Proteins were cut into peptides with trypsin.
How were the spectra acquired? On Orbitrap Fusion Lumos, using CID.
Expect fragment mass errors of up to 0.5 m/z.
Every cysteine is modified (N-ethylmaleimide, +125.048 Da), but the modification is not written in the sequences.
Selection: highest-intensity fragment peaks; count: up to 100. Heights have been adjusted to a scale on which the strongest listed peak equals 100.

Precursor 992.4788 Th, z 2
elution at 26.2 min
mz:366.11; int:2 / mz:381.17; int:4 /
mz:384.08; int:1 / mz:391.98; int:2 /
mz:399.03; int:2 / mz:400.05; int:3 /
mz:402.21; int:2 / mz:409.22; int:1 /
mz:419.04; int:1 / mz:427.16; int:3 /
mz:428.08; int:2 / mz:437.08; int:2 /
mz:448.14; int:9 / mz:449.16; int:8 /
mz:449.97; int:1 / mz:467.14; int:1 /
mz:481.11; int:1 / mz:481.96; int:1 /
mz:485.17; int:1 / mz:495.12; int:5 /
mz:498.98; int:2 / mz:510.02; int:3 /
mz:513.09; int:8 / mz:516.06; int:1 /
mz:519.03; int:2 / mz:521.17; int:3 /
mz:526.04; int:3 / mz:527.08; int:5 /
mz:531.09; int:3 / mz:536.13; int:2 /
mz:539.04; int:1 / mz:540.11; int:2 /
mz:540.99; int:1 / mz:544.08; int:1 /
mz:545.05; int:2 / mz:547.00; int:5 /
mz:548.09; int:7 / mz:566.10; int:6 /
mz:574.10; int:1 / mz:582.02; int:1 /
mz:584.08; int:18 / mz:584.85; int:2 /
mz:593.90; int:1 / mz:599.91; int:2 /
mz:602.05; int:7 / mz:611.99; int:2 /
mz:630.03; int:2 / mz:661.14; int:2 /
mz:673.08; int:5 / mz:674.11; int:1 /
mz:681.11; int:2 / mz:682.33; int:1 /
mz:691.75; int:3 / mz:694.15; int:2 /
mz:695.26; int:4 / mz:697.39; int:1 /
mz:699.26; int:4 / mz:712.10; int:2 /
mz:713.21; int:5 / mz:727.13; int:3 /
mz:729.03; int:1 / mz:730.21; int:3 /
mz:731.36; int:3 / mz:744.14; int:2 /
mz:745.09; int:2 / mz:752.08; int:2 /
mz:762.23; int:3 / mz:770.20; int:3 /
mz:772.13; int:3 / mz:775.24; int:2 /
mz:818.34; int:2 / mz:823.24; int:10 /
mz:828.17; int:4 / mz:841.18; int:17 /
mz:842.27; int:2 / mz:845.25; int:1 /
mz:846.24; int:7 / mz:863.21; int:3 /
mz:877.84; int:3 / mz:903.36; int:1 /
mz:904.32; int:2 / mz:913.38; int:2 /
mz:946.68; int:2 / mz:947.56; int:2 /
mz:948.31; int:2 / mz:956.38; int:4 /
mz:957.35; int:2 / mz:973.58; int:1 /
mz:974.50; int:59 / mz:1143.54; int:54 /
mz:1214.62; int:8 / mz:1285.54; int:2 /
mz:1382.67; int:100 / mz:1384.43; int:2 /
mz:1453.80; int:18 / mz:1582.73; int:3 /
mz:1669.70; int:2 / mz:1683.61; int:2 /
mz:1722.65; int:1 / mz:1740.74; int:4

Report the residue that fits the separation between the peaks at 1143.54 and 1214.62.
The separation is 71.08, consistent with alanine (A) at residue mass 71.04.

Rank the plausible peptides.
SAAATEAPAAPAAETTEEAPK
Estimated confidence: 0.99

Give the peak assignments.
1143.54 = y11, 1214.62 = y12, 1382.67 = y14, 691.75 = y14++, 1453.80 = y15, 1582.73 = y16, 877.84 = y18++, 531.09 = b6, 602.05 = b7, 699.26 = b8, 770.20 = b9, 841.18 = b10, 1740.74 = b19, 427.16 = y4-NH3, 513.09 = b6-H2O, 584.08 = b7-H2O, 823.24 = b10-H2O, 842.27 = b10 isotope

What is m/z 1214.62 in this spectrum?
That peak, m/z 1214.62, is y12: the last 12 residues (APAAETTEEAPK), charge 1+.

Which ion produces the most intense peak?
m/z 1382.67 is labelled y14, which refers to the last 14 residues (PAAPAAETTEEAPK), charge 1+.

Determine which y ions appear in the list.
y11, y12, y14, y15, y16 and y18.

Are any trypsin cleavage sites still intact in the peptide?
There are none.